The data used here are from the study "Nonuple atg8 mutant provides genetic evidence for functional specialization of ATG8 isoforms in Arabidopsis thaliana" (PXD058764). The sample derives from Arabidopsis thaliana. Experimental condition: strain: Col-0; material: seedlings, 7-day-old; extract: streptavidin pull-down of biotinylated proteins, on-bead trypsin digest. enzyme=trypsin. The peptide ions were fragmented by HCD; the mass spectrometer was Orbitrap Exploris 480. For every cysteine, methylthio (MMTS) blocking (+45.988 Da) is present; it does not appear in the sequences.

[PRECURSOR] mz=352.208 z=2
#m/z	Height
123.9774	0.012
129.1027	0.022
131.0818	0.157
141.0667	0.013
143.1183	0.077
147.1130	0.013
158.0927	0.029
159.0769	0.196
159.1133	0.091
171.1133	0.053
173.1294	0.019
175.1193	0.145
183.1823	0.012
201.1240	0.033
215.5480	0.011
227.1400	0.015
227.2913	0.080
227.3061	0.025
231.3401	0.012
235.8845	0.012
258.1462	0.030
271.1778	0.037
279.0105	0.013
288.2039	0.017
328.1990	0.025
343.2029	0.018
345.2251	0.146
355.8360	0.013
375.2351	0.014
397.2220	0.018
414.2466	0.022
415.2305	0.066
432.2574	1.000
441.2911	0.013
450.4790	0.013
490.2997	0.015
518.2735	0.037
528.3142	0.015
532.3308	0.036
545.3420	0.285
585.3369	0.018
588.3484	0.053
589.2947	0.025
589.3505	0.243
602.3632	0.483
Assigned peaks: 175.1193 [y1 +R] | 288.2039 [y2 +L] | 375.2351 [y3 +S] | 432.2574 [y4 +G] | 545.3420 [y5 +I] | 602.3632 [y6 +G] | 159.0769 [b2 +TG] | 158.0927 [y1-NH3] | 271.1778 [y2-NH3] | 414.2466 [y4-H2O] | 415.2305 [y4-NH3] | 528.3142 [y5-NH3] | 585.3369 [y6-NH3] | 141.0667 [b2-H2O] | 131.0818 [a2] | 343.2029 [precursor-H2O(2+)] | 143.1183 [GI-CO internal] | 171.1133 [GI internal] | 173.1294 [SL-CO internal] | 201.1240 [SL internal] | 258.1462 [IGS internal]
Possible identities:
1. TGIGSLR: likely
2. TGISGIR: long shot
Different peptides fit this precursor.
Measured neutral mass: 702.401 Da